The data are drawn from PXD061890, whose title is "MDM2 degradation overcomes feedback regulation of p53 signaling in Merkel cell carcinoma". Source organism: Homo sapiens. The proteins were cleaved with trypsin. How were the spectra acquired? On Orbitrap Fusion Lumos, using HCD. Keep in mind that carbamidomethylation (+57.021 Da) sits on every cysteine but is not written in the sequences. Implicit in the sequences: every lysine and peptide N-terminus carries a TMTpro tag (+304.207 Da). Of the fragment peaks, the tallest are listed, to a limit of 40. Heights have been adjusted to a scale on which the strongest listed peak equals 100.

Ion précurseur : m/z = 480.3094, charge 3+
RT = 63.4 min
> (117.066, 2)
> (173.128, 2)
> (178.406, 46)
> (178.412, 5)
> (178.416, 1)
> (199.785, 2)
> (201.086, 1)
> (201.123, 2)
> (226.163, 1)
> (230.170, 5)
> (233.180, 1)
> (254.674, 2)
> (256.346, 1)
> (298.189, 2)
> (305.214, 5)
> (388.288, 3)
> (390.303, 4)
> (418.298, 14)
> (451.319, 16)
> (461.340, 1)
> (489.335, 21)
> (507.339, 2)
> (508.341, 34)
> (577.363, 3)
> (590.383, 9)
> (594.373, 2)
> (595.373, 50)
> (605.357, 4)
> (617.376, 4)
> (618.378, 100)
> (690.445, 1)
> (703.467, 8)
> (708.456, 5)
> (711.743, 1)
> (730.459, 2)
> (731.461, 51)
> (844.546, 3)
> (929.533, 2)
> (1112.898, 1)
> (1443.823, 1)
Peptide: LAELLSGK
How sure: confident
Calculated monoisotopic mass: 1437.9052 Da | Precursor mass error: +0.8 ppm | Backbone bonds with an ion: 7 of 7 | Source protein: Calpain-15 (CAPN15, O75808) | Species: Homo sapiens | Order not fixed by the main ion series: none
Peak annotations:
* 173.128 = internal LS-CO
* 201.086 = internal AE
* 201.123 = internal LS
* 226.163 = y1++
* 254.674 = y2++
* 298.189 = y3++
* 305.214 = intact tag
* 390.303 = a1+
* 418.298 = b1+
* 451.319 = y1+
* 461.340 = a2+
* 489.335 = b2+
* 508.341 = y2+
* 577.363 = y3-H2O+
* 590.383 = a3+
* 595.373 = y3+
* 618.378 = b3+
* 690.445 = y4-H2O+
* 703.467 = a4+
* 708.456 = y4+
* 731.461 = b4+
* 844.546 = b5+